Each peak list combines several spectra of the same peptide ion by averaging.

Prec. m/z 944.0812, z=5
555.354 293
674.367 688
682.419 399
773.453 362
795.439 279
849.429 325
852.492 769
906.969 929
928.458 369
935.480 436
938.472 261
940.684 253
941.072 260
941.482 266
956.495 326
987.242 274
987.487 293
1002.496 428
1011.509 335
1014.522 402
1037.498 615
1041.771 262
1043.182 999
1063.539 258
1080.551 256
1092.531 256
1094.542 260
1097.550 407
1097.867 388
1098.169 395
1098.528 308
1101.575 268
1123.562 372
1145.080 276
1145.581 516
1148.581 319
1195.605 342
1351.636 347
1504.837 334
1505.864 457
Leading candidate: KVDLVFAPSVKEIYPN(deam)GTETHTYVDVPGLSTMLEGASRPGHFR
Estimated confidence: 60%
Assigned peaks: [(555.35, "b5"), (773.45, "b7"), (795.44, "b14++"), (849.43, "y16-H2O++"), (852.49, "b8-H2O"), (906.97, "y17++"), (940.68, "precursor-NH3^5"), (956.50, "y18++"), (1043.18, "y29+++"), (1063.54, "y20++"), (1097.55, "y30+++"), (1097.87, "y30+++ 13C"), (1145.08, "y21++"), (1145.58, "y21++ 13C"), (1195.61, "y22++")]

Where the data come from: Sample species: Escherichia coli. Acquired with HCD fragmentation.